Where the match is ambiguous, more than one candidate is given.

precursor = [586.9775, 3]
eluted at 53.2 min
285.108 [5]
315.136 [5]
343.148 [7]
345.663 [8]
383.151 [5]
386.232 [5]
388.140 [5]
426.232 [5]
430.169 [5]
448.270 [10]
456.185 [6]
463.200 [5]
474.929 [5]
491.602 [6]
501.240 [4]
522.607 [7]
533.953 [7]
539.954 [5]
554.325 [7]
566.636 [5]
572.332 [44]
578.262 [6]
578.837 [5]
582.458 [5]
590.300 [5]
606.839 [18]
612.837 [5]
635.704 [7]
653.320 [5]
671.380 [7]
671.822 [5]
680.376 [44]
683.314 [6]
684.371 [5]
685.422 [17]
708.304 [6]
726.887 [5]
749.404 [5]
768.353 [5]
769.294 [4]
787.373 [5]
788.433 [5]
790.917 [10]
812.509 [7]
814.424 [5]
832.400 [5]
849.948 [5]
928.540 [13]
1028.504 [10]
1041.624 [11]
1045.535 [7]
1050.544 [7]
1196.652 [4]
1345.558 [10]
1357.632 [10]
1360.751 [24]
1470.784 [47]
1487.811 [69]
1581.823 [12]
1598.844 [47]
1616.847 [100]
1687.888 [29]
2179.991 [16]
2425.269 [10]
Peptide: AAEQFGNIDKLPNTLK - almost certain, 99%
Mods: none | Formula: C78H127N21O25 | Calculated mass: 1757.9312 Da | Bonds covered: 9 of 15 | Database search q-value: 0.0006 | Measured neutral mass: 1757.911 Da | Stretches of unproven order: G6-N7, D9-K10, P12-K16
Peak identities: y_14 = 1616.85, y_13 = 1487.81, y_14-H2O = 1598.84, y_13-NH3 = 1470.78, y_12^2+ = 680.38, y_5 = 572.33, y_15 = 1687.89, y_11^2+ = 606.84, y_6 = 685.42, y_8 = 928.54, y_9 = 1041.62, y_5-H2O = 554.33, y_12-H2O^2+ = 671.38, b_4-NH3 = 383.15, internal-LPNT = 426.23

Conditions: The proteins were cleaved with trypsin. Analysis was carried out on timsTOF Pro.